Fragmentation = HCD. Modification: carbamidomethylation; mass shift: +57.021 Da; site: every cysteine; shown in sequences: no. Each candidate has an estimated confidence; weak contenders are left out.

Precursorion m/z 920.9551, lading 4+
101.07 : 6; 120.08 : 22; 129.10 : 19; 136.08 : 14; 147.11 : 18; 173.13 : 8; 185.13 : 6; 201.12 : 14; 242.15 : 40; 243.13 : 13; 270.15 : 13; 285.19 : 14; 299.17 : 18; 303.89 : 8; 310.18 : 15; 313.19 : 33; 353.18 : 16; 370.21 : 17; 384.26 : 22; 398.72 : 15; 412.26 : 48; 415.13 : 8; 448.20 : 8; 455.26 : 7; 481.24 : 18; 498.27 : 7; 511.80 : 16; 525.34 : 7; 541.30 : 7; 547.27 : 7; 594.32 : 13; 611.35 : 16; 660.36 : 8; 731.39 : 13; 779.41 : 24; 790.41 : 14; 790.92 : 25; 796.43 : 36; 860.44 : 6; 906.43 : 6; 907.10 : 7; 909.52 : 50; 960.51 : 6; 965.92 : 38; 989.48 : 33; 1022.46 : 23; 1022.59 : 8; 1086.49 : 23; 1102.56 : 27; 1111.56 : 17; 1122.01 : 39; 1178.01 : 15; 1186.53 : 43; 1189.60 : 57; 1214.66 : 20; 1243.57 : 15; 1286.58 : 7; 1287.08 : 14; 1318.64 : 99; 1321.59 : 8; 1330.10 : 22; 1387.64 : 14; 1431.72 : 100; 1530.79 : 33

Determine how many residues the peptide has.
Residue count: 31.

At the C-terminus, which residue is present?
Residue: lysine (K).

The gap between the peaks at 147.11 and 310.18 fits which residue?
The gap amounts to 163.07; the matching residue is tyrosine (Y) at residue mass 163.06.

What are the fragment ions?
101.07,a1+
129.10,y1-H2O+
136.08,immonium Y
147.11,y1+
242.15,b2+
299.17,internal-IQG
310.18,y2+
313.19,internal-AQL
353.18,b3-NH3+
370.21,b3+
412.26,internal-IQGL
481.24,b4-NH3+
498.27,b4+
594.32,b5-NH3+
611.35,b5+
779.41,b7-NH3+
796.43,b7+
909.52,b8+
965.92,y15++
1022.46,y16++
1086.49,y17++
1122.01,y18++
1178.01,y19-NH3++
1186.53,y19++
1286.58,y21++
1287.08,y21++ isotope
1321.59,y22-NH3++
1330.10,y22++

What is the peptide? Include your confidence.
QLQQIQGLISSIEAQLSELRSEMECQNQEYK - 99%

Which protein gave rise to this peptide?
Keratin, type I cytoskeletal 13 (KRT13, P13646), residues 359 to 389.